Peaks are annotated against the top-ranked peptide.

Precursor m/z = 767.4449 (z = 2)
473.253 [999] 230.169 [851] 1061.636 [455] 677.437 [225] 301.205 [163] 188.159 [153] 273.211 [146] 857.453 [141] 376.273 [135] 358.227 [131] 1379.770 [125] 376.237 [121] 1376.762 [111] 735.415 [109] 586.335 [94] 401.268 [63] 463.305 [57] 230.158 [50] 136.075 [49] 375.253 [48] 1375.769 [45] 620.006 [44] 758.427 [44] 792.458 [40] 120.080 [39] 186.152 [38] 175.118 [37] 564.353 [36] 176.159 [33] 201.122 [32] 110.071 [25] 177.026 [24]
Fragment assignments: 376.273 = y_1 +K[TMT6plex]; 463.305 = y_2 +S; 564.353 = y_3 +T; 677.437 = y_4 +L; 792.458 = y_5 +D; 1061.636 = y_8 +LGV; 301.205 = b_1 +[TMT6plex]-A; 358.227 = b_2 +G; 473.253 = b_3 +D; 586.335 = b_4 +L; 857.453 = b_7 +GVD; 273.211 = a_1; 230.169 = tag ion
Suggested sequence: [TMT6plex]-AGDLGVDLTSK[TMT6plex]
How sure: almost certain, 99%
Next best: none
Modifications: a TMT 6/10/11-plex tag on the N-terminus and a TMT 6/10/11-plex tag on K11
Chemical formula: C61[13C]8H118N14[15N]2O22
Share of listed intensity explained: 74%
Bond coverage: 9 of 10
Neutral mass: 1532.875 Da
Order taken from the database: G5-V6

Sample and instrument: Species in the dataset: Mus musculus and Rattus norvegicus. The proteins underwent trypsin digestion. For these measurements the instrument was Q Exactive HF.